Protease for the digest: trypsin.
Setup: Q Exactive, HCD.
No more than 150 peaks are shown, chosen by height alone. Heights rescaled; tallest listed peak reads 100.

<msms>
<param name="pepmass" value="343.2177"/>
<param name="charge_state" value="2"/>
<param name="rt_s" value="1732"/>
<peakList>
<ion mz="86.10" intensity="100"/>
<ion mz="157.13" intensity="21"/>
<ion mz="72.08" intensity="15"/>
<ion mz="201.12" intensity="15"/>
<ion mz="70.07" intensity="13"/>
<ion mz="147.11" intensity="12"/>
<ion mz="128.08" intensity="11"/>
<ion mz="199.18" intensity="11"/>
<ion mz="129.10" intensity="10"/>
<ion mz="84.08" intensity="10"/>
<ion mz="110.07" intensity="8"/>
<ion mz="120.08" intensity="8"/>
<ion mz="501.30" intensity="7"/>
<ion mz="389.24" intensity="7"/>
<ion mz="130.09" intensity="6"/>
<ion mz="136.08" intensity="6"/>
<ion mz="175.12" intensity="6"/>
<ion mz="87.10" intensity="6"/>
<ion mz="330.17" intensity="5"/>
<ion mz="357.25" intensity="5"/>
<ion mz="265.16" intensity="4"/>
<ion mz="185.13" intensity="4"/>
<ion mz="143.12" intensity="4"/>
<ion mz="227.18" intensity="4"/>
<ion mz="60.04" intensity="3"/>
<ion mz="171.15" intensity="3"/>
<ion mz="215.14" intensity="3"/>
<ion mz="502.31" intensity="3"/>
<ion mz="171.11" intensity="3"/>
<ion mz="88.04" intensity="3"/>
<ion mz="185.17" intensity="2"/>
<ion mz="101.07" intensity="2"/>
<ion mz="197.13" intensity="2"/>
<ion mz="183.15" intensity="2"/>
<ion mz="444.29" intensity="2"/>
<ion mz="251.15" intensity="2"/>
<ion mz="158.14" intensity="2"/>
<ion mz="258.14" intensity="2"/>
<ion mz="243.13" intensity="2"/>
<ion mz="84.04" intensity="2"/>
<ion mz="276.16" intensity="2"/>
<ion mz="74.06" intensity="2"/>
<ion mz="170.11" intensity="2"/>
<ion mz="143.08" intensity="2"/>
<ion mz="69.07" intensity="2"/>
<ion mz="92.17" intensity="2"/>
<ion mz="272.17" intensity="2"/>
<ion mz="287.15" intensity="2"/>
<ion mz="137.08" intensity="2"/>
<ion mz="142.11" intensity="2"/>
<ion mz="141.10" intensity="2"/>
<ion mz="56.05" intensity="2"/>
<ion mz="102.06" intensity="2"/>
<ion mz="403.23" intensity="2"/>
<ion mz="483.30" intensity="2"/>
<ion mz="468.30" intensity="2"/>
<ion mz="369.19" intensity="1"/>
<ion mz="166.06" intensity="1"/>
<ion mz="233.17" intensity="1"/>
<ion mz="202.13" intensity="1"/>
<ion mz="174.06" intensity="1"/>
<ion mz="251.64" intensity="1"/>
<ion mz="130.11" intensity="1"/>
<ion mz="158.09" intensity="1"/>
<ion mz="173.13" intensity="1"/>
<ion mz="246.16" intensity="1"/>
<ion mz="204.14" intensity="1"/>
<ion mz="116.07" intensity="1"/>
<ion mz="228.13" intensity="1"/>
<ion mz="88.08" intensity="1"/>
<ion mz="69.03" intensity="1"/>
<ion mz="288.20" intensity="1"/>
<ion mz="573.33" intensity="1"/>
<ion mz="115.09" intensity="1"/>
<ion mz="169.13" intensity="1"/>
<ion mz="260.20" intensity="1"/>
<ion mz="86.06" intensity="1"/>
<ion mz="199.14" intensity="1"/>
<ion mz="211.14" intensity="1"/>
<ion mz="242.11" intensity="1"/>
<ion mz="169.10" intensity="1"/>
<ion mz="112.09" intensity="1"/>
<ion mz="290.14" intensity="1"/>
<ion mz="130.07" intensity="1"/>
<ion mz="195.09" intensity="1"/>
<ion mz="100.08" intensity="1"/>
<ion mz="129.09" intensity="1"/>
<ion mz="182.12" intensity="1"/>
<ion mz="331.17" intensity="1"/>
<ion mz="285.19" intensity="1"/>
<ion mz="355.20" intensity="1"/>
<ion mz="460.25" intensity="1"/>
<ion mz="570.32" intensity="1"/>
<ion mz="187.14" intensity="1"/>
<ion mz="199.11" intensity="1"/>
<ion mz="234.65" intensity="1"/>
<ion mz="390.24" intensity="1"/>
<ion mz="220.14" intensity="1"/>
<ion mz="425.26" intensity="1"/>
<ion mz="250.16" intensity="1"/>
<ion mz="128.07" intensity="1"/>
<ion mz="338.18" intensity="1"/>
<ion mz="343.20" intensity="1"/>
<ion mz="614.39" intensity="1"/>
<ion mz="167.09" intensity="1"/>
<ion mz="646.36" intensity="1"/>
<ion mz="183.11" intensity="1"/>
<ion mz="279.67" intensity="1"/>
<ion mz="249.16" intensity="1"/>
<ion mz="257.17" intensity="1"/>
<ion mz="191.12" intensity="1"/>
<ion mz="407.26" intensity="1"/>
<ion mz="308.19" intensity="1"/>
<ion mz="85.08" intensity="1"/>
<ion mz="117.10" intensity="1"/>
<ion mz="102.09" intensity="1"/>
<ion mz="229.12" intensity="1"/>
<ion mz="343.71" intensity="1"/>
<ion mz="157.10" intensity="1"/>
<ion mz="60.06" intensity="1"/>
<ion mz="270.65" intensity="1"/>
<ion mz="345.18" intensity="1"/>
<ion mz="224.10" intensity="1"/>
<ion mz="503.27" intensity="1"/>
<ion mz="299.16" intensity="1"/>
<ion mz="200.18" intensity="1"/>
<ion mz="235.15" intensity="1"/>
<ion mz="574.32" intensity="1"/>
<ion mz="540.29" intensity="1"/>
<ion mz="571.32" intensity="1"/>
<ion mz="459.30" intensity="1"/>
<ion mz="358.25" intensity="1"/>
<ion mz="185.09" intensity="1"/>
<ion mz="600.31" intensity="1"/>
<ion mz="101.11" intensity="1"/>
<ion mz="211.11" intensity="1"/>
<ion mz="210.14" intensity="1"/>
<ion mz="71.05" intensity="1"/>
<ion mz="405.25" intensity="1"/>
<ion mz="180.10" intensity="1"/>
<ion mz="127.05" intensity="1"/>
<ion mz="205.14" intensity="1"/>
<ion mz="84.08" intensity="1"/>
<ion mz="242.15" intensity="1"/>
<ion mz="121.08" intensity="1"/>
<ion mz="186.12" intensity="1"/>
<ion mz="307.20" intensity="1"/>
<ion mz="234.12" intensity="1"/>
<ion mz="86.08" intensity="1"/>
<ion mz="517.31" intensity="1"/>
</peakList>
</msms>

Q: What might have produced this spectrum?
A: ALGSPLK
Estimated probability: 0.95

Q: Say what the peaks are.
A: 147.11 y1, 260.20 y2, 357.25 y3, 501.30 y5, 614.39 y6, 185.13 b2, 242.15 b3, 129.10 y1-18, 130.09 y1-17, 483.30 y5-18, 157.13 a2, 143.12 internal LG-28, 157.10 internal SP-28, 171.11 internal LG, 183.15 internal PL-28, 185.09 internal SP, 211.14 internal PL, 224.10 internal GSP-18, 242.11 internal GSP, 258.14 internal LGS, 355.20 internal LGSP, 60.04 imm(S), 70.07 imm(P), 84.08 imm(K-17), 86.10 imm(L/I), 101.11 imm(K), 85.08 imm(K-17) isotope, 87.10 imm(L/I) isotope, 130.11 y1-18 isotope, 158.14 a2 isotope, 358.25 y3 isotope, 502.31 y5 isotope

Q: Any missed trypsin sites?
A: None present.

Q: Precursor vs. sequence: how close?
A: The calculated m/z is 343.2158, so the error is +5.6 ppm.

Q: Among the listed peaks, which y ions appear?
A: y1, y2, y3, y5 and y6.

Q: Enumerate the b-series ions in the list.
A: b2 and b3.